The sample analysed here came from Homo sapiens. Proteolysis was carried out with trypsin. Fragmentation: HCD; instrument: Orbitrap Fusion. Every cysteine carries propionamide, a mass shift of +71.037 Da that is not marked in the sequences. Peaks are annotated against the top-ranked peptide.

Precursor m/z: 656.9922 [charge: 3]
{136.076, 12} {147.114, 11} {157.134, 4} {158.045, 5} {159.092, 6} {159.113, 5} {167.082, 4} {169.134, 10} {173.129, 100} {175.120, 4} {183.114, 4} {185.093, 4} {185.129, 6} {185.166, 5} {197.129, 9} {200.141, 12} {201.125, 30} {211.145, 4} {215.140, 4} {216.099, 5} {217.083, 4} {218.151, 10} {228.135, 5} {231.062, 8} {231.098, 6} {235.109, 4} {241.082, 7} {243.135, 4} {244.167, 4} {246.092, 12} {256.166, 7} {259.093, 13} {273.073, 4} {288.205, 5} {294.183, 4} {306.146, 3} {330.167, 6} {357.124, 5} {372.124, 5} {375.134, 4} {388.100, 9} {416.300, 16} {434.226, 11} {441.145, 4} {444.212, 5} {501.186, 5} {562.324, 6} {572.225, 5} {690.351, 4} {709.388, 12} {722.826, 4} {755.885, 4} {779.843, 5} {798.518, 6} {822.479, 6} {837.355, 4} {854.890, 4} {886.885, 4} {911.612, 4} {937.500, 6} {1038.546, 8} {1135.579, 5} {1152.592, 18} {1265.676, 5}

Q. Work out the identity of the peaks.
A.
147.11 → y1
218.15 → y2
434.23 → y4
562.32 → y5
709.39 → y6
822.48 → y7
937.50 → y8
1038.55 → y9
1152.59 → y10
1265.68 → y11
755.89 → y13++
201.13 → b2
330.17 → b3
200.14 → y2-H2O
1135.58 → y10-NH3
183.11 → b2-H2O
173.13 → a2
215.14 → internal LE-CO
216.10 → internal NT
217.08 → internal TD
228.14 → internal NI
231.10 → internal EE-CO
241.08 → internal EE-H2O
243.14 → internal LE
246.09 → internal MN
259.09 → internal EE
357.12 → internal EMN-H2O
375.13 → internal EMN
444.21 → internal INTD

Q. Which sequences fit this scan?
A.
1. SLEEMNINTDIFKSEAK | 0.99

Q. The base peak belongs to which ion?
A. The signal at m/z 173.129 is annotated a2: the first 2 residues (SL), charge 1+, minus CO.

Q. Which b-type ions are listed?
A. b2 and b3.

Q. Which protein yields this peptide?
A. Isoform 4 of Inhibitor of nuclear factor kappa-B kinase-interacting protein (IKBIP, Q70UQ0-4), residues 162 to 178.

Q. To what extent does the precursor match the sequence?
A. Error in ppm: +1.9 (calculated m/z 656.9909).